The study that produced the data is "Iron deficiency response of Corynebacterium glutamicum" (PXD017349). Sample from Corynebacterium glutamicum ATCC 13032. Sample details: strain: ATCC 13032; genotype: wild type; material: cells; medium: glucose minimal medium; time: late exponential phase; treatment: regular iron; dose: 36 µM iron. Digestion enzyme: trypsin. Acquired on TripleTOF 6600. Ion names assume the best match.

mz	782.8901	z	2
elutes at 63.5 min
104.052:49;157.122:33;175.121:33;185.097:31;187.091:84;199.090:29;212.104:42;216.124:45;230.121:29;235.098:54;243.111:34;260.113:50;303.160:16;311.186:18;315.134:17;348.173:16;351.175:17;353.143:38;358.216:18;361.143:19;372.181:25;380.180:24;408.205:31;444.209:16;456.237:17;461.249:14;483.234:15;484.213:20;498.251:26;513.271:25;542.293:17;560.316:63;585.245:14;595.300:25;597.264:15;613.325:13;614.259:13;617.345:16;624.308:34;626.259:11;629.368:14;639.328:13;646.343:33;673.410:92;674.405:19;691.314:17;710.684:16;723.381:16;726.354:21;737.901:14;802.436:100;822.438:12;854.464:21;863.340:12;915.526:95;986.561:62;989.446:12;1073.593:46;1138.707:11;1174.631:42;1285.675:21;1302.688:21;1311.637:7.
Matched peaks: 175.121: y1 +R, 560.316: y5, 673.410: y6 +L, 802.436: y7 +E, 915.526: y8 +I, 986.561: y9 +A, 1073.593: y10 +S, 1174.631: y11 +T, 1302.688: y12 +Q, 1285.675: y12-NH3, 104.052: Imm-M
Candidate: MMQTSAIELGQSLR
Certainty: near certain
Mods: none | Formula: C64H113N19O22S2 | Calculated mass: 1563.7749 Da | Error: -5.9 ppm | Share of listed intensity explained: 34% | Source protein: N5-carboxyaminoimidazole ribonucleotide synthase (purK, Q8NSG4) | Position in protein: 15-28 | Species: Corynebacterium glutamicum